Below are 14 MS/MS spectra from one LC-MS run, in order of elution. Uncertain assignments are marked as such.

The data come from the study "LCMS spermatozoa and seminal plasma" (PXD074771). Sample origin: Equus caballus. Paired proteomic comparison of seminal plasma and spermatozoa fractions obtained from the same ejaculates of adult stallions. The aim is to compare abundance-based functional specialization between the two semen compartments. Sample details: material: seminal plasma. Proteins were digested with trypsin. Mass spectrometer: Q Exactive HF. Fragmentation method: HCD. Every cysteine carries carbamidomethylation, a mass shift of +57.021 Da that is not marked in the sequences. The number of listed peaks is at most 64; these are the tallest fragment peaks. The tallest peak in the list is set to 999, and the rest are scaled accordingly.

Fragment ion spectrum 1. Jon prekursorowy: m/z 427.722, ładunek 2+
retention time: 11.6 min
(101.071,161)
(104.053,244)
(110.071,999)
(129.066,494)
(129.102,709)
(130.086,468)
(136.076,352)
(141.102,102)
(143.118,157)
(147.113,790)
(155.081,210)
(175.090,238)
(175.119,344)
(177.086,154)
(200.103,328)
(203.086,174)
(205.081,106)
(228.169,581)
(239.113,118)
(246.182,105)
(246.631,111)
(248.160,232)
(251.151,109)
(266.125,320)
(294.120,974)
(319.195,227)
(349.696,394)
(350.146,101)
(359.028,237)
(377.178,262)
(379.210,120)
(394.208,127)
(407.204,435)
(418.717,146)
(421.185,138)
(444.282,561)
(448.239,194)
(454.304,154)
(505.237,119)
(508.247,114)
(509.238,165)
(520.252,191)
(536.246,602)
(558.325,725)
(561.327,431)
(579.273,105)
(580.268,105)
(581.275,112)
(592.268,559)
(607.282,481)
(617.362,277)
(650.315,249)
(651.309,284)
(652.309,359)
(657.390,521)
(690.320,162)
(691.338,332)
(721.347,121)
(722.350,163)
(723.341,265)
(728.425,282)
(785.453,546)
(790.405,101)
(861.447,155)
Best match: (fo)-GAHLEATK, 0.80
Annotated peaks:
110.07	imm H
129.07	a2
129.10	y1-H2O
130.09	y1-NH3
147.11	y1
248.16	y2
266.13	a3
294.12	b3
319.20	y3
349.70	y6++
379.21	a4
407.20	b4
418.72	parent-H2O++
448.24	y4
536.25	b5
561.33	y5
607.28	b6
690.32	b7-H2O

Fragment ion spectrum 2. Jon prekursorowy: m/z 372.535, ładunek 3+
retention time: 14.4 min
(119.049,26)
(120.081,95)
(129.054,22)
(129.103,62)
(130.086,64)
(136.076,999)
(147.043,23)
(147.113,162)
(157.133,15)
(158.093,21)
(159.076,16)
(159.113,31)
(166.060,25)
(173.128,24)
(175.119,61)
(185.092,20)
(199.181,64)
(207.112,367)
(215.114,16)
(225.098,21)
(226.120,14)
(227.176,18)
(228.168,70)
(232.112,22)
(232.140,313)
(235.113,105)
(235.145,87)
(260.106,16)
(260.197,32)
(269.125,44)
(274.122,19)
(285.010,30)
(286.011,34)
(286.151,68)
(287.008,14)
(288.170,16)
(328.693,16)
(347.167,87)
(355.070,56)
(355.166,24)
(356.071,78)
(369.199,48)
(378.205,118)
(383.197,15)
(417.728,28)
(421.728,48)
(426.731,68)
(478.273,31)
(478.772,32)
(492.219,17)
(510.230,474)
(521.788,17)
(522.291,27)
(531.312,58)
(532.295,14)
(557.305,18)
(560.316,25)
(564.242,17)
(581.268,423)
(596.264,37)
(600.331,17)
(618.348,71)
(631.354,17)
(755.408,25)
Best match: VYPHSPTSVK as its M+1 isotope, 0.99
Modified residues: none
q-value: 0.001
Residues whose order the peaks leave open: V1-Y2, P6-V9
Annotated peaks:
129.10	y1-H2O
130.09	y1-NH3
136.08	imm Y
147.11	y1
228.17	y2-H2O
235.15	a2
369.20	y7-H2O++
378.21	y7++
417.73	y8-H2O++
426.73	y8++
531.31	y5
600.33	y6-H2O
618.35	y6
755.41	y7

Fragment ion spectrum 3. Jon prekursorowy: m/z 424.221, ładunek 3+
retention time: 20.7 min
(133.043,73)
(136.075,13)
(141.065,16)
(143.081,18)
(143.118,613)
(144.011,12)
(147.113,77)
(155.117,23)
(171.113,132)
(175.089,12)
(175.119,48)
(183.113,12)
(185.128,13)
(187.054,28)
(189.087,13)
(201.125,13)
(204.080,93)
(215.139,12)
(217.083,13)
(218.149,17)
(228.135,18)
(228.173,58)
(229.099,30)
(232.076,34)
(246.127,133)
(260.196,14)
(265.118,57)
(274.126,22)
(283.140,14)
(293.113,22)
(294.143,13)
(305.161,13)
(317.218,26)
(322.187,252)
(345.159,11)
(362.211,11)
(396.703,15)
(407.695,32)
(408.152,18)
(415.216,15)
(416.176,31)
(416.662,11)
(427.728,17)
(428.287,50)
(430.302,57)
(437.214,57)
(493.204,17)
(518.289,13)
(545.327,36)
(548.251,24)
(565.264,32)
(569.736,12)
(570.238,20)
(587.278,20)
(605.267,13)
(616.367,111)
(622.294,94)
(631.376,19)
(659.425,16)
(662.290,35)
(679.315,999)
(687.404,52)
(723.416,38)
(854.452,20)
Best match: CLAAMGTHPLAK as its M+1 isotope, 0.85
Modified residues: only the fixed ones
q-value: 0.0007
Residues whose order the peaks leave open: C1-A3, G6-H8, P9-L10
Annotated peaks:
133.04	a1
147.11	y1
201.13	y2-NH3
218.15	y2
246.13	a2
345.16	b3
362.21	y7++
427.73	y8++
428.29	y4
723.42	y7
854.45	y8

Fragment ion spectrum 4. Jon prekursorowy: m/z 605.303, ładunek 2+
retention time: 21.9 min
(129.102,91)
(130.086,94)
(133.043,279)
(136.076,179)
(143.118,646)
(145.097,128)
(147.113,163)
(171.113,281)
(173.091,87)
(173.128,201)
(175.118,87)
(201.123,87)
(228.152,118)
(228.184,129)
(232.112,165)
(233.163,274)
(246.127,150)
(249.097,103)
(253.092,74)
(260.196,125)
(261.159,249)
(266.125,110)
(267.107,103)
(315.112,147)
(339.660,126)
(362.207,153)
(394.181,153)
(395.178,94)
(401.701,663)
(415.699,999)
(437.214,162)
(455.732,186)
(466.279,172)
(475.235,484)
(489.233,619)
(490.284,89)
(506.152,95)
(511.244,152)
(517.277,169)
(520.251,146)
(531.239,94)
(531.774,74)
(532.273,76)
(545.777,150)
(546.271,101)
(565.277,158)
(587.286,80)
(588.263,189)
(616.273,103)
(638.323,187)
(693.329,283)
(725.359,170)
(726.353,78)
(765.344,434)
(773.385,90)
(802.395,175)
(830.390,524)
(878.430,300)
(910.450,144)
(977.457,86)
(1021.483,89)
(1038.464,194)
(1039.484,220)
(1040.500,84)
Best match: AVEHQQHFLT, 0.99
Modified residues: none
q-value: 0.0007
Peptide ends: one end was not made by the enzyme
Residues whose order the peaks leave open: A1-V2
Annotated peaks:
143.12	a2
171.11	b2
233.16	internal FL-CO
249.10	internal EH-H2O
261.16	internal FL
266.13	internal HQ
267.11	internal EH
362.21	y3-H2O
394.18	internal HQQ
415.70	b7++
437.21	b4
455.73	y7++
489.23	b8++
511.24	y8-H2O++
517.28	y4
520.25	y8++
531.24	internal HQQH
545.78	b9++
565.28	b5
693.33	b6
773.39	y6
802.40	a7
830.39	b7
910.45	y7
977.46	b8
1021.48	y8-H2O
1039.48	y8

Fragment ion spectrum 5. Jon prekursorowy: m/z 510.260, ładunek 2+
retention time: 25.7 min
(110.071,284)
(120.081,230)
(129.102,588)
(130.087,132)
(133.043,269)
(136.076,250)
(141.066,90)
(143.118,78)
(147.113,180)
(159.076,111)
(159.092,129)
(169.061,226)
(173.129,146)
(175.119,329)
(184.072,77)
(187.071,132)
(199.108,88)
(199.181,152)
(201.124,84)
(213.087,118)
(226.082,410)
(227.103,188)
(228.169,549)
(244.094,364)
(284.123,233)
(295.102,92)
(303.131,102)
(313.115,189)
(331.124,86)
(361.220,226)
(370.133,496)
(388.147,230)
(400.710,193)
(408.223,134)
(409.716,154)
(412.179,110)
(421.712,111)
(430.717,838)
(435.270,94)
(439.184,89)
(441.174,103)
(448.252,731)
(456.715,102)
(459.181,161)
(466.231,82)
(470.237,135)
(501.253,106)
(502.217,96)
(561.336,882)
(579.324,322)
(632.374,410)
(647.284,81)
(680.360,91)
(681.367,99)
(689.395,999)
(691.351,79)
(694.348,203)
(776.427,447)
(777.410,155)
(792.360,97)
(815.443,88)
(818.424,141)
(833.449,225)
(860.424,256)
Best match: (fo)-GTGSGALSSVR, 0.85
Modified residues: formylation on the N-terminus
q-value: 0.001
Residues whose order the peaks leave open: G1-T2, S9-V10
Annotated peaks:
159.08	a2
169.06	b2-H2O
173.13	internal LS-CO
175.12	y1
187.07	b2
201.12	internal LS
226.08	b3-H2O
244.09	b3
303.13	a4
313.12	b4-H2O
331.12	b4
361.22	y3
370.13	b5-H2O
388.15	b5
408.22	y9-H2O++
441.17	b6-H2O
448.25	y4
459.18	b6
501.25	parent-H2O++
561.34	y5
632.37	y6
689.40	y7
776.43	y8
815.44	y9-H2O
833.45	y9

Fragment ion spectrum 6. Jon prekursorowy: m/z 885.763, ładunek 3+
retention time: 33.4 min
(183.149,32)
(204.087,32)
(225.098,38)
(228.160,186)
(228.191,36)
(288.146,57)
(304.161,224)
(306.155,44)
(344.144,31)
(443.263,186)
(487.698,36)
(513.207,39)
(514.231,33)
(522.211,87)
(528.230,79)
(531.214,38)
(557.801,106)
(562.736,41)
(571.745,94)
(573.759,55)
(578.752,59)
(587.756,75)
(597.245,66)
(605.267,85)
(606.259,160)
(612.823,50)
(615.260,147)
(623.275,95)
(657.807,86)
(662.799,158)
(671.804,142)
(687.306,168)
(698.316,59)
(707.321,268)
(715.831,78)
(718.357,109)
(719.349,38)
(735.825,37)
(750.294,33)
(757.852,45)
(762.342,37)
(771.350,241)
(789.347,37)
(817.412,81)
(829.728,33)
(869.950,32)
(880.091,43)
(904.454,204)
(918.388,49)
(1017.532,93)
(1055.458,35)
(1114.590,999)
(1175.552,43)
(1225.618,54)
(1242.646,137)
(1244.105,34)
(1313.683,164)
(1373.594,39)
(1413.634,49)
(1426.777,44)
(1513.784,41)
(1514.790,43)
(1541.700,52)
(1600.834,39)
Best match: APHSCHVEHSSLAQPLSVLWDER, 0.75
Annotated peaks:
225.10	internal HS
288.15	b3-H2O
304.16	y2
306.16	b3
528.23	b9++
557.80	y9++
562.74	b10-H2O++
571.75	b10++
605.27	y4
606.26	b11-H2O++
612.82	y10-H2O++
615.26	b11++
662.80	b12-H2O++
671.80	b12++
698.32	b13-H2O++
707.32	b13++
718.36	y5
762.34	b14-H2O++
771.35	b14++
789.35	b7
817.41	y6
829.73	y21+++
880.09	parent-NH3+++
904.45	y7
918.39	b8
1017.53	y8
1055.46	b9
1114.59	y9
1175.55	y20++
1225.62	y10-NH3
1242.65	y10
1244.11	y21++
1313.68	y11
1413.63	b13
1426.78	y12
1513.78	y13
1514.79	y13 M+1
1541.70	b14
1600.83	y14

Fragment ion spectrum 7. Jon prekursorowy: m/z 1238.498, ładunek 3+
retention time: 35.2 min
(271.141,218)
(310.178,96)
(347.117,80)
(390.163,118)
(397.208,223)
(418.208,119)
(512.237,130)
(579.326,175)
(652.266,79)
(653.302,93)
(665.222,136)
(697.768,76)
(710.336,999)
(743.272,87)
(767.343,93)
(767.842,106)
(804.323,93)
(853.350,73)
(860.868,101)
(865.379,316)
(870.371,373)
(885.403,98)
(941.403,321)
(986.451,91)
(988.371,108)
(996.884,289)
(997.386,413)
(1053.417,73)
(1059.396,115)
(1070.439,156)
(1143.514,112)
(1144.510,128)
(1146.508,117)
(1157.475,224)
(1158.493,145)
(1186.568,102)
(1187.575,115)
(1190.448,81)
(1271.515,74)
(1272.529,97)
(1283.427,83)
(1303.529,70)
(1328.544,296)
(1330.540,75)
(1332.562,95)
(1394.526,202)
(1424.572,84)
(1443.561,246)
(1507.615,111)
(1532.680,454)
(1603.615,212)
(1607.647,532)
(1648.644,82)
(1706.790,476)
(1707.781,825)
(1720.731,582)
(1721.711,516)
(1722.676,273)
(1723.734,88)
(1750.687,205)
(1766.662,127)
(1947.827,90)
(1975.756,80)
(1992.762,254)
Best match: NVGFMCRPPSGECDLPEYCDGNSEACPTDSYK as its M+1 isotope, 0.99
Modified residues: only the fixed ones
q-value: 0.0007
Residues whose order the peaks leave open: N1-G3, M5-R7, P8-S10, G11-E12, C13-D14, P16-E17, P27-T28, Y31-K32
Annotated peaks:
271.14	b3
310.18	y2
390.16	internal PEY
397.21	y3
418.21	b4
512.24	y4
665.22	internal PEYCD
710.34	y6
804.32	b14++
853.35	y7-NH3
860.87	b15++
865.38	b7
870.37	y7
941.40	y8
988.37	y17-NH3++
996.88	y17++
997.39	y17++ M+1
1053.42	y18++
1070.44	y9
1146.51	b10
1157.48	y10
1271.52	y11
1272.53	y11 M+1
1328.54	y12
1332.56	b12
1424.57	y25++
1443.56	y13
1603.62	y14
1607.65	b14
1720.73	b15
1766.66	y15
1975.76	y17-NH3
1992.76	y17

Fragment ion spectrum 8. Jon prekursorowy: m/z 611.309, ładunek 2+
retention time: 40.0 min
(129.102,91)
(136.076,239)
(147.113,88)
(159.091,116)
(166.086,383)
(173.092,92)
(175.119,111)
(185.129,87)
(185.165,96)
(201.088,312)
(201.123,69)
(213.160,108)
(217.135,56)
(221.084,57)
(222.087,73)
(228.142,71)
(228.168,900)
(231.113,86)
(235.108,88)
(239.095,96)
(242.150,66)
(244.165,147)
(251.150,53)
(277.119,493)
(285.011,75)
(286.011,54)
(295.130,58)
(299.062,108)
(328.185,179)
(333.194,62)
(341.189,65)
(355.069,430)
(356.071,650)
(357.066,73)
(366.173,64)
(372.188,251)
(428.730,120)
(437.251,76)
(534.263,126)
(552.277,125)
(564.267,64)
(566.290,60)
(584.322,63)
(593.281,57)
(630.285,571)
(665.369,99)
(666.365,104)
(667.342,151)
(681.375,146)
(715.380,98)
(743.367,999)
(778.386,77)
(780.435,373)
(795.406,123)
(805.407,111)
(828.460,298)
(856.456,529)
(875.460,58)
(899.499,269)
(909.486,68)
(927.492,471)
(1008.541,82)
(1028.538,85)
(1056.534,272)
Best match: RDTGAELLAEF, 0.99
Modified residues: none
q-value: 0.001
Peptide ends: one end was not made by the enzyme
Residues whose order the peaks leave open: R1-E6
Annotated peaks:
166.09	y1
277.12	y2-H2O
295.13	y2
372.19	b7++
428.73	b8++
630.29	b6
743.37	b7
828.46	a8
856.46	b8
899.50	a9
909.49	b9-H2O
927.49	b9
1028.54	a10
1056.53	b10

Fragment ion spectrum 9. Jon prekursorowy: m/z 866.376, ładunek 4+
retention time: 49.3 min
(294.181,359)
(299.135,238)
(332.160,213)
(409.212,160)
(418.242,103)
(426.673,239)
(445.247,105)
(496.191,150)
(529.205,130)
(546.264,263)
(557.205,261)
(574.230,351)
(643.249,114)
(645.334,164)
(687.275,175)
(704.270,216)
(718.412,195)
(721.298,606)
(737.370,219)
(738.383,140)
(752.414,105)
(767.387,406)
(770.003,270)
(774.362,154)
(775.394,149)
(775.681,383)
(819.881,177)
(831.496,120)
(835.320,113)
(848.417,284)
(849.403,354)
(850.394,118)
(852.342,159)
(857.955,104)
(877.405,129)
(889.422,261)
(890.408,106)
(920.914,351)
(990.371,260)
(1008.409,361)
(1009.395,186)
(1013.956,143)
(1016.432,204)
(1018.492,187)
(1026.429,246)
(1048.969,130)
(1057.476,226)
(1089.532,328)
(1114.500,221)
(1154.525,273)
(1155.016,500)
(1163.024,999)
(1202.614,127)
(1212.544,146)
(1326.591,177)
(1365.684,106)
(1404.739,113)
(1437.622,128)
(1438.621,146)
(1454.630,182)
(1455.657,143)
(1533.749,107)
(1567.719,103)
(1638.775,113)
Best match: no peptide assigned

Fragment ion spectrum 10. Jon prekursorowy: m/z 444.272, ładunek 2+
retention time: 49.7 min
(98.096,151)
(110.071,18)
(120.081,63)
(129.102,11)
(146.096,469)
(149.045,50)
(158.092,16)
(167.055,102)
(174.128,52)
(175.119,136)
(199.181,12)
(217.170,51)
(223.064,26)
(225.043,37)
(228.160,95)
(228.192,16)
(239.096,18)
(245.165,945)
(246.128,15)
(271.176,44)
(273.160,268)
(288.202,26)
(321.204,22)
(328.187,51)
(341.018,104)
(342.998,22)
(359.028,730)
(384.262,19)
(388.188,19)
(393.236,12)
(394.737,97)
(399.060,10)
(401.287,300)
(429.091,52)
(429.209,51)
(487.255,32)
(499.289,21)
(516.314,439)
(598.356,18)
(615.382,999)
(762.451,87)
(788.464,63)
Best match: (+26)-VFVDLIR, 0.80
Annotated peaks:
98.10	a1
120.08	imm F
158.09	y1-NH3
175.12	y1
245.17	a2
271.18	y2-NH3
273.16	b2
288.20	y2
328.19	internal VDL
384.26	y3-NH3
401.29	y3
487.26	b4
499.29	y4-NH3
516.31	y4
598.36	y5-NH3
615.38	y5
762.45	y6

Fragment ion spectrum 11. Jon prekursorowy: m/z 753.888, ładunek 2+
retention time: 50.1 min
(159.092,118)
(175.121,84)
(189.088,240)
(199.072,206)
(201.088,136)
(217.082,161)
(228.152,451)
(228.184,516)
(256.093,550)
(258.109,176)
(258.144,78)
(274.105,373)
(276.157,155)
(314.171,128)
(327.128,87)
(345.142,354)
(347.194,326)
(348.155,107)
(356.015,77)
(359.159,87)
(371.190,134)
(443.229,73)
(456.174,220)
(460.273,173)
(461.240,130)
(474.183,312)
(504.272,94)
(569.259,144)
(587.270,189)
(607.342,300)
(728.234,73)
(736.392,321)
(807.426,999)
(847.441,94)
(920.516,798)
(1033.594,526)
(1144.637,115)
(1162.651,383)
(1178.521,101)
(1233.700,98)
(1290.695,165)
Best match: DTGAELLAEFLAEK, 0.99
Modified residues: none
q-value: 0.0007
Residues whose order the peaks leave open: D1-T2, E13-K14
Annotated peaks:
189.09	a2
199.07	b2-H2O
201.09	internal AE
217.08	b2
256.09	b3-H2O
258.11	internal GAE
258.14	y2-H2O
274.11	b3
276.16	y2
314.17	internal AEL
327.13	b4-H2O
345.14	b4
347.19	y3
348.16	internal AEF
359.16	internal TGAE
456.17	b5-H2O
460.27	y4
461.24	internal LAEF
474.18	b5
569.26	b6-H2O
587.27	b6
607.34	y5
736.39	y6
807.43	y7
920.52	y8
1033.59	y9
1144.64	y10-H2O
1162.65	y10
1290.70	y12

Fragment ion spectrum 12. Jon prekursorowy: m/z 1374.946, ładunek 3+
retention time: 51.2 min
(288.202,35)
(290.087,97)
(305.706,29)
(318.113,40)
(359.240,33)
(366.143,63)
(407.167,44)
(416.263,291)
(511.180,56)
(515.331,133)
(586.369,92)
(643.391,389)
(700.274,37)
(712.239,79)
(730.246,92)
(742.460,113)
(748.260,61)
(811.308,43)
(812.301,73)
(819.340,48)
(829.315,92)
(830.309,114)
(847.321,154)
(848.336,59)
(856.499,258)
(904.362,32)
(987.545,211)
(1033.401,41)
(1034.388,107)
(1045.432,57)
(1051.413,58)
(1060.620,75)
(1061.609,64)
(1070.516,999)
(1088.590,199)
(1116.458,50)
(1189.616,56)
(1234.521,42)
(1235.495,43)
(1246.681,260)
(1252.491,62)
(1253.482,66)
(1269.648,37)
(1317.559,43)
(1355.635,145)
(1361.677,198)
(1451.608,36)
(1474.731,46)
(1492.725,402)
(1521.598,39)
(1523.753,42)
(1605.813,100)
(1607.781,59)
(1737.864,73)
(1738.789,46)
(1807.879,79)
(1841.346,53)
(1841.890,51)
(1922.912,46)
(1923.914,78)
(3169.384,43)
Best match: EQCDNTVGFGGSP(ox)DESGETTLDAMIMDGTTMNVGAVGALR as its M+3 isotope, 0.65 / EQCDNTVGFGGSPDESGETTLDAM(ox)IMDGTTMNVGAVGALR as its M+3 isotope, 0.25
Too few site-determining ions to place the modification firmly.
Annotated peaks under the best match:
288.20	y2
318.11	internal DAM
359.24	y3
416.26	y4
515.33	y5
586.37	y6
643.39	y7
730.25	b6-H2O
742.46	y8
748.26	b6
829.32	b7-H2O
830.31	b7-NH3
847.32	b7
856.50	y9
904.36	b8
987.55	y10
1033.40	b9-H2O
1034.39	b9-NH3
1051.41	b9
1088.59	y11
1252.49	b12
1361.68	y14
1474.73	y15-H2O
1492.73	y15
1605.81	y16
1807.88	y18
1922.91	y19
1923.91	y19 M+1

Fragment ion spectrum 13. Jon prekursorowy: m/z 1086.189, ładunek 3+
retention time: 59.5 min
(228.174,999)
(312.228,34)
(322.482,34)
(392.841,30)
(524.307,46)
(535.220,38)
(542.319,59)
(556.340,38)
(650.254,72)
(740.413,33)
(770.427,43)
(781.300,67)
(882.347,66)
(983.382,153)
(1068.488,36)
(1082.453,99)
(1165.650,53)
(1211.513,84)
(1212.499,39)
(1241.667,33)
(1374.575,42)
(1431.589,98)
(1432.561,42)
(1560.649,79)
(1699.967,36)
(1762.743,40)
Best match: VVITEIDPINALQAAM(ox)EGYEVTTMDEACR as its M+1 isotope, 0.90
Modified residues: oxidation on M16
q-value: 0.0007
Residues whose order the peaks leave open: V1-I3, T4-E5, I6-D7, P8-A11, L12-M16, E26-R29
Annotated peaks:
312.23	b3
524.31	b5-H2O
535.22	y4
542.32	b5
650.25	y5
770.43	b7
781.30	y6
882.35	y7
983.38	y8
1082.45	y9
1165.65	b11
1211.51	y10
1374.58	y11
1431.59	y12
1560.65	y13

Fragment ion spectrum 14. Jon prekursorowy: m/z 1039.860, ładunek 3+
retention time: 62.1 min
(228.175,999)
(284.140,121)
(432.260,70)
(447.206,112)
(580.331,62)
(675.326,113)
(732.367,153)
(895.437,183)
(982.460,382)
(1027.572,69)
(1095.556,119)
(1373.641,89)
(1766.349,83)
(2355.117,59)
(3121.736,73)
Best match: VTAEGFPVLLSAPWYLDYISYGQDWVK, 0.90
Modified residues: none
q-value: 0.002
Residues whose order the peaks leave open: V1-L10, S11-L16, D17-Y18, G22-D24, W25-K27
Annotated peaks:
432.26	y3
732.37	y6
895.44	y7
982.46	y8
1027.57	b10
1095.56	y9
1373.64	y11